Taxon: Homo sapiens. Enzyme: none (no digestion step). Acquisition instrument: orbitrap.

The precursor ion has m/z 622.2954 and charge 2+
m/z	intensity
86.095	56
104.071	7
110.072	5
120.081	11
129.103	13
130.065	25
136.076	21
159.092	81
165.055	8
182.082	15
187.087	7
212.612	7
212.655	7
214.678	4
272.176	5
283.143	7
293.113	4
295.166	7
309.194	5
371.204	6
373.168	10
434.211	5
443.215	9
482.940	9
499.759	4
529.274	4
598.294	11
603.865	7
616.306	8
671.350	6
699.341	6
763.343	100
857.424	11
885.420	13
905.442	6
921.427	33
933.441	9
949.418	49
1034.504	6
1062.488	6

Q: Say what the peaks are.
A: 763.34 b7, 159.09 immonium W, 86.10 immonium L/I, 949.42 b8, 921.43 a8, 136.08 immonium Y, 182.08 y1, 885.42 b8-CH4SO, 598.29 b6-H2O, 373.17 b7-H2O++, 616.31 b6, 295.17 y2, 699.34 b7-CH4SO, 371.20 b3, 529.27 b5

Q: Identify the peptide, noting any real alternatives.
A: RVDASSM[+15.9949]WLY (confidence 99%)

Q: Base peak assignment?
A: The peak at m/z 763.343 comes from b7, that is, the first 7 residues (RVDASSM), charge 1+.

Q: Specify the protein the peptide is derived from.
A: Two pore channel protein 2 (TPCN2, Q8NHX9), residues 65 to 74.